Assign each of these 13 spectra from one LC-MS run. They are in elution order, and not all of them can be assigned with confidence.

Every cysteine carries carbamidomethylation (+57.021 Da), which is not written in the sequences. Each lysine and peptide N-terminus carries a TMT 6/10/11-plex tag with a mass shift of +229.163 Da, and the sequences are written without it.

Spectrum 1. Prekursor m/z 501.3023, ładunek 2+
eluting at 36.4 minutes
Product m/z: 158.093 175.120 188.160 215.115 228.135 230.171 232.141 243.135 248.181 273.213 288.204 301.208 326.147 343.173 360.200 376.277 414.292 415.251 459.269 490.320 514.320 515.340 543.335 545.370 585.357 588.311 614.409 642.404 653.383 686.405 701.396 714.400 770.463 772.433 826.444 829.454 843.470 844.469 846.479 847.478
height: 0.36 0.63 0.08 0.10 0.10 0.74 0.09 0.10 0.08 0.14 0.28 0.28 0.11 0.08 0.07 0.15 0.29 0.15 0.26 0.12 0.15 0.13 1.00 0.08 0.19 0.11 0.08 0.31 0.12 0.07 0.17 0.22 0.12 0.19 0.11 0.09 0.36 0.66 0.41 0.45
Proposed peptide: GQVAELR (likely)
Annotation:
y(1)-NH3	158.093
y(1)	175.120
tag ion	230.171
y(2)	288.204
b(2)	415.251
b(3)	514.320
b(4)	585.357
a(5)	686.405
b(5)	714.400

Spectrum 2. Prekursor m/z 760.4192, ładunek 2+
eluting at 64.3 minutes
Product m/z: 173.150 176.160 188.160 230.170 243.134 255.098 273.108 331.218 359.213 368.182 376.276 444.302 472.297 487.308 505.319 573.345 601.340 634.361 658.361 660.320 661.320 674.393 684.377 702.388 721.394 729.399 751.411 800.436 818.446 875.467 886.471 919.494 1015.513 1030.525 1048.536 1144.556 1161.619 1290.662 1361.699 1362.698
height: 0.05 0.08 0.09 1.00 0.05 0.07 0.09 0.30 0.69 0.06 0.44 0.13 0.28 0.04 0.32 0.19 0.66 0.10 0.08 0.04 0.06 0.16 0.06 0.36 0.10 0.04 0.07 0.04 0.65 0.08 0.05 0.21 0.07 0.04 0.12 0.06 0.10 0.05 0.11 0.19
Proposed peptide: ELETPSEEK (near certain)
Annotation:
tag ion	230.170
internal LE	243.134
a(1)	331.218
b(1)	359.213
y(1)	376.276
a(2)	444.302
b(2)	472.297
y(2)-H2O	487.308
y(2)	505.319
a(3)	573.345
b(3)	601.340
y(3)	634.361
a(4)	674.393
b(4)-H2O	684.377
b(4)	702.388
y(4)	721.394
parent-H2O^2	751.411
y(5)-H2O	800.436
y(5)	818.446
b(6)	886.471
y(6)	919.494
b(7)	1015.513
y(7)-H2O	1030.525
y(7)	1048.536
b(8)	1144.556
y(8)	1161.619

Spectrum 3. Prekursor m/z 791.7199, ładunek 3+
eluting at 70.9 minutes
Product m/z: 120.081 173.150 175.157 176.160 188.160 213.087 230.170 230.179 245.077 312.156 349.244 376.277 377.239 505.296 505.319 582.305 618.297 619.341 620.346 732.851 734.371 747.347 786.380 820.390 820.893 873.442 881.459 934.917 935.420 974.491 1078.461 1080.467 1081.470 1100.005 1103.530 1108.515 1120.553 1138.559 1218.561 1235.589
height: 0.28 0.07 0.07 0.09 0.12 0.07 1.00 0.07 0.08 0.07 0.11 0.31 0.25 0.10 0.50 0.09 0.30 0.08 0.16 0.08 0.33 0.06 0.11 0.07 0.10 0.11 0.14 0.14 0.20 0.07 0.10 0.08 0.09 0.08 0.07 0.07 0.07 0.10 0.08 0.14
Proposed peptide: FQNDRTEDEQFNDEK (near certain)
Annotation:
immonium F	120.081
tag ion	230.170
internal ED	245.077
a(1)	349.244
y(1)	376.277
b(1)	377.239
b(2)	505.296
y(2)	505.319
b(8)^2	618.297
b(3)	619.341
y(3)	620.346
b(4)	734.371
b(11)^2	820.390
b(11)^2 isotope	820.893
b(5)-NH3	873.442
y(5)	881.459
b(13)^2	934.917
b(13)^2 isotope	935.420
b(6)-NH3	974.491
b(7)-NH3	1103.530
b(7)	1120.553
y(7)	1138.559
b(8)-NH3	1218.561
b(8)	1235.589

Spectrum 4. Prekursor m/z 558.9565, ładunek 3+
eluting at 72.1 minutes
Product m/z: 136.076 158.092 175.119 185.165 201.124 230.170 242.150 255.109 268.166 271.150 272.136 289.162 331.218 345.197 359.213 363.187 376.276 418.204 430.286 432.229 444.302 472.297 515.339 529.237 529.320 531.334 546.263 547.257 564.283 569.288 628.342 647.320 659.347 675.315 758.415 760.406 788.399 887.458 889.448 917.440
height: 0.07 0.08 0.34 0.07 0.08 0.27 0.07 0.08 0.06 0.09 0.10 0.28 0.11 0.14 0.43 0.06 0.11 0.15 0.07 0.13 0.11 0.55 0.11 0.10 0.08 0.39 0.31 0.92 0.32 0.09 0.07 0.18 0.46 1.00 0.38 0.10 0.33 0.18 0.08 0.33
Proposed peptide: DSDQLEVIQENR (near certain)
Annotation:
y(1)-NH3	158.092
y(1)	175.119
tag ion	230.170
internal QL	242.150
y(2)-H2O	271.150
y(2)-NH3	272.136
y(2)	289.162
b(1)	345.197
y(3)	418.204
b(2)	432.229
y(4)	546.263
b(3)	547.257
a(4)	647.320
y(5)	659.347
b(4)	675.315
y(6)	758.415
a(5)	760.406
b(5)	788.399
y(7)	887.458
a(6)	889.448
b(6)	917.440

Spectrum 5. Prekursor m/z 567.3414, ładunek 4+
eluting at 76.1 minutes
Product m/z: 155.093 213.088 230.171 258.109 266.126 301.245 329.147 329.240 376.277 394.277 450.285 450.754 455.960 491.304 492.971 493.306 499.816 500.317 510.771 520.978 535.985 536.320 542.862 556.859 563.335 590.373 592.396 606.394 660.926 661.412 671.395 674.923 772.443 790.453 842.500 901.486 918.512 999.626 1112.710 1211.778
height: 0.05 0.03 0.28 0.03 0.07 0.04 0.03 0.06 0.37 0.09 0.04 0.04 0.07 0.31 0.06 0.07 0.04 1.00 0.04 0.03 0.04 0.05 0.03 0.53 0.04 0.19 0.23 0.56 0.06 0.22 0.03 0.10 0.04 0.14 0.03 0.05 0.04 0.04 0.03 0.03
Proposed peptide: VTKPDLVHQEAVDK (near certain)
Annotation:
internal PD	213.088
tag ion	230.171
internal QE	258.109
internal HQ	266.126
a(1)	301.245
internal QEA	329.147
b(1)	329.240
y(1)	376.277
b(3)^2	394.277
b(8)^3	450.285
y(6)-H2O^2	450.754
y(2)	491.304
b(9)^3	492.971
b(9)^3 isotope	493.306
b(5)^2	500.317
b(10)^3	535.985
b(10)^3 isotope	536.320
b(6)^2	556.859
y(3)	590.373
b(7)^2	606.394
y(4)	661.412
internal TKPD	671.395
b(8)^2	674.923
y(5)-H2O	772.443
y(5)	790.453
y(6)-NH3	901.486
y(6)	918.512
b(5)	999.626
b(6)	1112.710
b(7)	1211.778

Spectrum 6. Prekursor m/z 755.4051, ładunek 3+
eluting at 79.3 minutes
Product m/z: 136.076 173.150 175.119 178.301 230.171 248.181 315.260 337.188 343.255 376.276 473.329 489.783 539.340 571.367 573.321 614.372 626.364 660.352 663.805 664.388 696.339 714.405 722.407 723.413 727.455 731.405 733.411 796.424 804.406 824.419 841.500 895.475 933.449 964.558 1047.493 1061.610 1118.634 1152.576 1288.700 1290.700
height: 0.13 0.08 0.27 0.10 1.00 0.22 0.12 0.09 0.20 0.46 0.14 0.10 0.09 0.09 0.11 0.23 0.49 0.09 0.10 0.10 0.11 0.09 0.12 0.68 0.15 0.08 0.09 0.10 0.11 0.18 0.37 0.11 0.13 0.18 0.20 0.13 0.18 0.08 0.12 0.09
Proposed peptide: AASGGSSGENVGPPAAVPGPLSR (very likely)
Annotation:
y(1)	175.119
tag ion	230.171
internal PPAA	337.188
b(5)	573.321
y(6)	626.364
b(6)	660.352
b(8)	804.406
b(9)	933.449
y(10)	964.558
b(10)	1047.493
y(11)	1061.610
y(12)	1118.634

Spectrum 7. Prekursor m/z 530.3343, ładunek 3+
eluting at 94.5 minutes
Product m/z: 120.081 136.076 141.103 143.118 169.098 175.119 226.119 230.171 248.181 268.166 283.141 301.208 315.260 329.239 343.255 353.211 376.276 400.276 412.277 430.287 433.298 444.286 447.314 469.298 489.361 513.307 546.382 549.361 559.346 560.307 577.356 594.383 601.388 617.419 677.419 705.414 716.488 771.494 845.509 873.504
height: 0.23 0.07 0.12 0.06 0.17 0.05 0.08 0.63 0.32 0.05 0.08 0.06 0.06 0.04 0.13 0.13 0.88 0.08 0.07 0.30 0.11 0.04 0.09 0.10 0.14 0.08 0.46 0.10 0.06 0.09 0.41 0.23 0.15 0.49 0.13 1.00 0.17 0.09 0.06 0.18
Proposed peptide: ISFQPAVAGIK (near certain)
Annotation:
immonium F	120.081
internal PA-CO	141.103
internal PA	169.098
internal QP	226.119
tag ion	230.171
internal PAV	268.166
a(1)	315.260
b(1)	343.255
y(1)	376.276
b(2)-H2O	412.277
b(2)	430.287
y(2)	489.361
y(3)	546.382
a(3)	549.361
b(3)-H2O	559.346
b(3)	577.356
y(4)	617.419
a(4)	677.419
b(4)	705.414
y(5)	716.488
a(6)	845.509
b(6)	873.504

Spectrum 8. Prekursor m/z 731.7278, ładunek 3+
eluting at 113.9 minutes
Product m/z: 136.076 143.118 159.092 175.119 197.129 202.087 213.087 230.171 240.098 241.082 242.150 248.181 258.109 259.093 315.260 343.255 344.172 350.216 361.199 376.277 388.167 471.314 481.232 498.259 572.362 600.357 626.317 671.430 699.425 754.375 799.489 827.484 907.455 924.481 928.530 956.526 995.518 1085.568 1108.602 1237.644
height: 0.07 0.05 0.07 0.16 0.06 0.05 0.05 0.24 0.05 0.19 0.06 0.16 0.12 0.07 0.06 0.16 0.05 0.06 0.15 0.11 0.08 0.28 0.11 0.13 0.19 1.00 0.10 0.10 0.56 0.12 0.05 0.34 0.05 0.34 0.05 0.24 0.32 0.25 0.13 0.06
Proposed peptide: LQEVQEELAGLQQHWR (near certain)
Annotation:
immonium W	159.092
y(1)	175.119
tag ion	230.171
internal QE-H2O	240.098
internal EE-H2O	241.082
internal LQ	242.150
internal QE	258.109
internal EE	259.093
a(1)	315.260
b(1)	343.255
y(2)-NH3	344.172
y(2)	361.199
b(2)	471.314
y(3)-NH3	481.232
y(3)	498.259
a(3)	572.362
b(3)	600.357
y(4)	626.317
a(4)	671.430
b(4)	699.425
y(5)	754.375
a(5)	799.489
b(5)	827.484
y(7)-NH3	907.455
y(7)	924.481
a(6)	928.530
b(6)	956.526
y(8)	995.518
b(7)	1085.568
y(9)	1108.602
y(10)	1237.644

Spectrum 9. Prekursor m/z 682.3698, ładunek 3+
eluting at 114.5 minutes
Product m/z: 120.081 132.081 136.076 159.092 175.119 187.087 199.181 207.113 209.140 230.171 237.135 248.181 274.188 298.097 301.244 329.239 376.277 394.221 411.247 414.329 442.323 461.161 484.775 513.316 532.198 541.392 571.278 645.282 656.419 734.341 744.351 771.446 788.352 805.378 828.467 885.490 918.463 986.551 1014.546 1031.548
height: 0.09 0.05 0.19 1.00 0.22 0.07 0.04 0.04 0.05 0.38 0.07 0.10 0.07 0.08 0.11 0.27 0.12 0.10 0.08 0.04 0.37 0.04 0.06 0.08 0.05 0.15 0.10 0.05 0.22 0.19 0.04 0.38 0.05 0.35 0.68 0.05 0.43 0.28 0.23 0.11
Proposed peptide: VLVDDGWILAYCHVR (near certain)
Annotation:
immonium Y	136.076
immonium W	159.092
y(1)	175.119
internal HV-CO	209.140
tag ion	230.171
internal HV	237.135
y(2)	274.188
internal CH	298.097
a(1)	301.244
b(1)	329.239
y(3)-NH3	394.221
y(3)	411.247
a(2)	414.329
b(2)	442.323
internal YCH	461.161
internal AYCH	532.198
b(3)	541.392
y(4)	571.278
b(4)	656.419
y(5)	734.341
b(5)	771.446
y(6)-NH3	788.352
y(6)	805.378
b(6)	828.467
y(7)	918.463
a(7)	986.551
b(7)	1014.546
y(8)	1031.548

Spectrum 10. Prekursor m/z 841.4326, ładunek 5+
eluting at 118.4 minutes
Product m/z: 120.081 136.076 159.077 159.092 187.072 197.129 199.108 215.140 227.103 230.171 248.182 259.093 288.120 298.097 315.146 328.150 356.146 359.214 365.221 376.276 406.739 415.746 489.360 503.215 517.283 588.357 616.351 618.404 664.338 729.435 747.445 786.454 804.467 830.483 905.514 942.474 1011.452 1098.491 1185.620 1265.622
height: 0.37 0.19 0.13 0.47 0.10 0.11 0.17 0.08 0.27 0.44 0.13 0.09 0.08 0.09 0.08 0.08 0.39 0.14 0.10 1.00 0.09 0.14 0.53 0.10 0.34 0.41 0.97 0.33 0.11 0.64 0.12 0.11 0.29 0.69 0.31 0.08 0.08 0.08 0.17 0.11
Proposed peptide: ETGVITPEEFVAAGDHLVHHCPTWQWATGEELK (very likely)
Annotation:
immonium F	120.081
internal TG	159.077
immonium W	159.092
internal GE	187.072
internal IT-H2O	197.129
internal TP	199.108
internal IT	215.140
internal PE	227.103
tag ion	230.171
internal EE	259.093
internal TGE	288.120
internal HC	298.097
internal WQ	315.146
internal TPE	328.150
internal PEE	356.146
b(1)	359.214
y(4)-H2O^2	365.221
y(1)	376.276
y(2)	489.360
internal PEEF	503.215
b(3)	517.283
a(4)	588.357
b(4)	616.351
y(3)	618.404
b(5)	729.435
y(4)	747.445
y(5)-H2O	786.454
y(5)	804.467
b(6)	830.483
y(6)	905.514
b(9)	1185.620

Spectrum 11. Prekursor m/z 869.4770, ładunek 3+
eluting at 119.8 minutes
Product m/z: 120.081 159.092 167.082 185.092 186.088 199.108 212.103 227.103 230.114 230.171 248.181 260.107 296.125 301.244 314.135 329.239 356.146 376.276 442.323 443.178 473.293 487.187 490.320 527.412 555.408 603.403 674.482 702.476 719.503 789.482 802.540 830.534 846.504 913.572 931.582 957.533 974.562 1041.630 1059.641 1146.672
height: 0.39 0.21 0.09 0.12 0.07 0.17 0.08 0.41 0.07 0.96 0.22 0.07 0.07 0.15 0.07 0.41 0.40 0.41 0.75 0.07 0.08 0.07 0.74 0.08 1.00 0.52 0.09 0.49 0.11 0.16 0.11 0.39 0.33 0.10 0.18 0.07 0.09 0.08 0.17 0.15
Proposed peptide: VLLFQTQSPEEMQGWINK (near certain)
Annotation:
immonium F	120.081
immonium W	159.092
internal SP-H2O	167.082
internal SP	185.092
internal QG	186.088
internal PE-CO	199.108
internal QT-H2O	212.103
internal PE	227.103
internal QT	230.114
tag ion	230.171
internal MQ	260.107
internal SPE-H2O	296.125
a(1)	301.244
internal SPE	314.135
b(1)	329.239
internal PEE	356.146
y(1)	376.276
b(2)	442.323
internal SPEE	443.178
y(2)-NH3	473.293
internal PEEM	487.187
y(2)	490.320
a(3)	527.412
b(3)	555.408
y(3)	603.403
a(4)	674.482
b(4)	702.476
y(4)	789.482
a(5)	802.540
b(5)	830.534
y(5)	846.504
b(6)-H2O	913.572
b(6)	931.582
y(6)-NH3	957.533
y(6)	974.562
b(7)-H2O	1041.630
b(7)	1059.641
b(8)	1146.672

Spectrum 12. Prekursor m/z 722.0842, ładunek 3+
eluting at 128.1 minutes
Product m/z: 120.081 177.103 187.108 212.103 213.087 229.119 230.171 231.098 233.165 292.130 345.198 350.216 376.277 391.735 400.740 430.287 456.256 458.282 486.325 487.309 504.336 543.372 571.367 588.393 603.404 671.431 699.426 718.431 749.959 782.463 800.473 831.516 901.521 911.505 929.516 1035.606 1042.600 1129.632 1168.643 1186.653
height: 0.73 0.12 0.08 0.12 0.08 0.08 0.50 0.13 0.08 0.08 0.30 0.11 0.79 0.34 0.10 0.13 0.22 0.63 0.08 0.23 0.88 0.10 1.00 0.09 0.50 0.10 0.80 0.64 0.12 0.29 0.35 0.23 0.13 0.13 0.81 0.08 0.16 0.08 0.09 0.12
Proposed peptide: DLLQTELSGFLDVQK (near certain)
Annotation:
immonium F	120.081
internal TE-H2O	213.087
internal LD	229.119
tag ion	230.171
internal TE	231.098
internal SGF	292.130
b(1)	345.198
y(1)	376.277
a(2)	430.287
b(2)	458.282
y(2)-H2O	486.325
y(2)-NH3	487.309
y(2)	504.336
a(3)	543.372
b(3)	571.367
y(3)	603.404
a(4)	671.431
b(4)	699.426
y(4)	718.431
b(5)-H2O	782.463
b(5)	800.473
y(5)	831.516
y(14)-H2O^2	901.521
b(6)-H2O	911.505
b(6)	929.516
y(7)	1035.606
b(7)	1042.600
b(8)	1129.632
b(9)-H2O	1168.643
b(9)	1186.653

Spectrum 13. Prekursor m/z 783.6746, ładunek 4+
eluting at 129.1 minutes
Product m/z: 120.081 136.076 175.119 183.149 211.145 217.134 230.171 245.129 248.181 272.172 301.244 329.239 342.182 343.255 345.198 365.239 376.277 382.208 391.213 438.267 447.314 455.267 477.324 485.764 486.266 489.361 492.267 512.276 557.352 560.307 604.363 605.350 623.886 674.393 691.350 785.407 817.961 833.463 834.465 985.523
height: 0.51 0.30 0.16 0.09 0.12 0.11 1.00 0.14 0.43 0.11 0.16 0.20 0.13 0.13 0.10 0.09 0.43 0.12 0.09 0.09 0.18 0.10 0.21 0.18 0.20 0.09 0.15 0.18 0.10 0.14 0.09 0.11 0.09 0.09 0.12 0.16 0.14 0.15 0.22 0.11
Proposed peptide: AHQNTLEVYPPFLFFLTVGGVYHPR (very likely)
Annotation:
immonium F	120.081
immonium Y	136.076
y(1)	175.119
tag ion	230.171
y(2)	272.172
internal PPF	342.182
b(5)-H2O^2	382.208
b(5)^2	391.213
b(2)	438.267
internal PPFL	455.267
b(7)^2	512.276
y(7)	785.407
y(9)	985.523

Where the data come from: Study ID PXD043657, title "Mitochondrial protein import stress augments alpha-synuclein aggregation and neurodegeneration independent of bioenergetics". The sample was prepared from Mus musculus. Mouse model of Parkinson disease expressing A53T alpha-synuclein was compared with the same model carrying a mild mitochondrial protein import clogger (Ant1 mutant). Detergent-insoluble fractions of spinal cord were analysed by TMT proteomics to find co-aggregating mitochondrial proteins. Recorded for this sample: material: spinal cord, Triton X-100 insoluble fraction; extract: 0.5% Triton X-100 insoluble fraction. Digestion of the proteins employed trypsin. The instrument in this experiment was Orbitrap Fusion Lumos.